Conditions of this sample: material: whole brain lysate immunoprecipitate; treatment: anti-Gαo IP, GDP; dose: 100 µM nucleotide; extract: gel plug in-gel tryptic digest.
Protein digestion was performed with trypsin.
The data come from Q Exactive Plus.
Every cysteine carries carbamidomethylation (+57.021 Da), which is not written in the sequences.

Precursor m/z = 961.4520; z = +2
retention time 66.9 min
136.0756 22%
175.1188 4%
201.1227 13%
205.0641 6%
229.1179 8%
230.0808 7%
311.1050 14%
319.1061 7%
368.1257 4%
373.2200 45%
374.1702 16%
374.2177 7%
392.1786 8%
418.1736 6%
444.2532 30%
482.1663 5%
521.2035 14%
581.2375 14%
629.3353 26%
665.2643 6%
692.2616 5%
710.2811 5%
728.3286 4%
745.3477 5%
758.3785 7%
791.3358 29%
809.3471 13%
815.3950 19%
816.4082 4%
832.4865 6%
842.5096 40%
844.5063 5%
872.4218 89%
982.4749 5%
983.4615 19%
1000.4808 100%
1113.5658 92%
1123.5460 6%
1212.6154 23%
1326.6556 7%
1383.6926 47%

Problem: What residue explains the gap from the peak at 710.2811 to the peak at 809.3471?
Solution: The gap amounts to 99.0660; the matching residue is valine (V) at residue mass 99.0684.

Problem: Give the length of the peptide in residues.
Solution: It contains 18 residues.

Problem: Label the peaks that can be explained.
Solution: y1 +R at 175.1188, y3 +PT at 373.2200, y4 +A at 444.2532, y6 +GQ at 629.3353, y7 +E at 758.3785, y8 +G at 815.3950, y9 +G at 872.4218, y10 +Q at 1000.4808, y11 +I at 1113.5658, y14 +GNV at 1383.6926, b2 +EV at 229.1179, b3 +Y at 392.1786, b6 +M[Oxidation]GN at 710.2811, b7 +V at 809.3471, y10-18 at 982.4749, y10-17 at 983.4615, b3-18 at 374.1702, b4-18 at 521.2035, b6-18 at 692.2616, b7-64 at 745.3477, b7-18 at 791.3358, a2 at 201.1227, int(M[Oxidation]G) at 205.0641, int(YM[Oxidation]) at 311.1050, int(M[Oxidation]GN) at 319.1061, int(YM[Oxidation]G) at 368.1257, int(M[Oxidation]GNV) at 418.1736, int(YM[Oxidation]GN) at 482.1663, imm(Y) at 136.0756

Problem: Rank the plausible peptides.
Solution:
  EVYM[Oxidation]GNVIQGGEGQAPTR (90%)

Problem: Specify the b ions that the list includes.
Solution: b2, b3, b6 and b7.

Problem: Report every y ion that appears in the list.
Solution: y1, y3, y4, y6, y7, y8, y9, y10, y11 and y14.

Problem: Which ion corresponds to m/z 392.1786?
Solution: That's b3 at m/z 392.1786, in other words the first 3 residues (EVY), charge 1+.

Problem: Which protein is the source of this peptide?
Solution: Acetyl-CoA acetyltransferase, mitochondrial (Acat1, Q8QZT1), residues 85 to 102.